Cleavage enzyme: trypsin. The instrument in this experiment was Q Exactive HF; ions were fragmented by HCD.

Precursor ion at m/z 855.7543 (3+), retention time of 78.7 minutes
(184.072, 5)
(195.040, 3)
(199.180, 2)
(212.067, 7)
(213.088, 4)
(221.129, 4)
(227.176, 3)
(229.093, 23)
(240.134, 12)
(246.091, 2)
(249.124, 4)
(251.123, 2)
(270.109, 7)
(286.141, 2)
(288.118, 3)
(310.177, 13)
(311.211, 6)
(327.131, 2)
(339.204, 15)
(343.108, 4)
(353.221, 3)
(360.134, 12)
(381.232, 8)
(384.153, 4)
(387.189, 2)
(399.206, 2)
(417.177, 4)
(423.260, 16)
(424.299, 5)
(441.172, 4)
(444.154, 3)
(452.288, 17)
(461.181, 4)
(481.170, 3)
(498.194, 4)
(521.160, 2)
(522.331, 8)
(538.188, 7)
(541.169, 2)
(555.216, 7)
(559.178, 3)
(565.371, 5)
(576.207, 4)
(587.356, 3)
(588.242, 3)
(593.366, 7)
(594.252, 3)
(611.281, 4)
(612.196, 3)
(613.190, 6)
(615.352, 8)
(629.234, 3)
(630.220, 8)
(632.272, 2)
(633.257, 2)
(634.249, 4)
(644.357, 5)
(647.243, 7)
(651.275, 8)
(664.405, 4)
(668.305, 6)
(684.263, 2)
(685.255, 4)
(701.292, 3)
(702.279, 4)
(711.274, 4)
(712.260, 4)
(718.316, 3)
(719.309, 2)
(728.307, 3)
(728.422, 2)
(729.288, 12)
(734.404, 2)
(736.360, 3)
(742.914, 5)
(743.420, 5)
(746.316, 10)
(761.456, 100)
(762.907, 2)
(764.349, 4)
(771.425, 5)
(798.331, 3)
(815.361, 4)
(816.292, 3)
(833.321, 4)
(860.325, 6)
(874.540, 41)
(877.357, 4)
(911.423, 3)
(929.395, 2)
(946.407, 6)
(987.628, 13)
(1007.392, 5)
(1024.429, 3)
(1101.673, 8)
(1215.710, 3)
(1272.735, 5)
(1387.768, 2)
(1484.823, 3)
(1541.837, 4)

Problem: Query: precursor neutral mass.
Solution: 2564.241 Da [(m/z − 1.00728) × 3].

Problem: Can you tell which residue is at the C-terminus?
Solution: Lysine, symbol K.

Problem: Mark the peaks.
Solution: 310.177 is y2 +YK, 423.260 is y3 +L, 522.331 is y4 +V, 593.366 is y5 +A, 664.405 is y6 +A, 761.456 is y7 +P, 381.232 is y7^2, 874.540 is y8 +L, 987.628 is y9 +L, 1101.673 is y10 +N, 1215.710 is y11 +N, 1272.735 is y12 +G, 1387.768 is y13 +D, 1484.823 is y14 +P, 742.914 is y14^2, 1541.837 is y15 +G, 771.425 is y15^2, 229.093 is b2 +NN, 360.134 is b3 +M, 461.181 is b4 +T, 576.207 is b5 +D, 647.243 is b6 +A, 746.316 is b7 +V, 877.357 is b8 +M, 1024.429 is b9 +F, 734.404 is y14-NH3^2, 762.907 is y15-NH3^2, 212.067 is b2-NH3, 343.108 is b3-NH3, 444.154 is b4-NH3, 559.178 is b5-NH3, 629.234 is b6-H2O, 630.220 is b6-NH3, 728.307 is b7-H2O, 729.288 is b7-NH3, 860.325 is b8-NH3, 1007.392 is b9-NH3, 718.316 is a7, 199.180 is internal LL-CO, 213.088 is internal PD, 227.176 is internal LL, 240.134 is internal PAA, 246.091 is internal NM, 270.109 is internal GPD, 286.141 is internal DAV, 288.118 is internal TDA, 327.131 is internal GPDG, 339.204 is internal PAAV, 353.221 is internal LPAA, 384.153 is internal PDGN, 387.189 is internal TDAV, 417.177 is internal FGPD, 452.288 is internal PAAVL, 498.194 is internal PDGNN, 611.281 is internal PDGNNL, 615.352 is internal PAAVLY, 743.420 is y14^2+i

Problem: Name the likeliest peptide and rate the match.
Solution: NNMTDAVMFGPDGNNLLPAAVLYK [0.99]

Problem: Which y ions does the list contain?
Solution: y2, y3, y4, y5, y6, y7, y8, y9, y10, y11, y12, y13, y14 and y15.

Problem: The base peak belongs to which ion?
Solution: The peak at m/z 761.456 belongs to y7, i.e. the last 7 residues (PAAVLYK), charge 1+.

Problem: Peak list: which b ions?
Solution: b2, b3, b4, b5, b6, b7, b8 and b9.

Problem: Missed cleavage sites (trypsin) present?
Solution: No, none.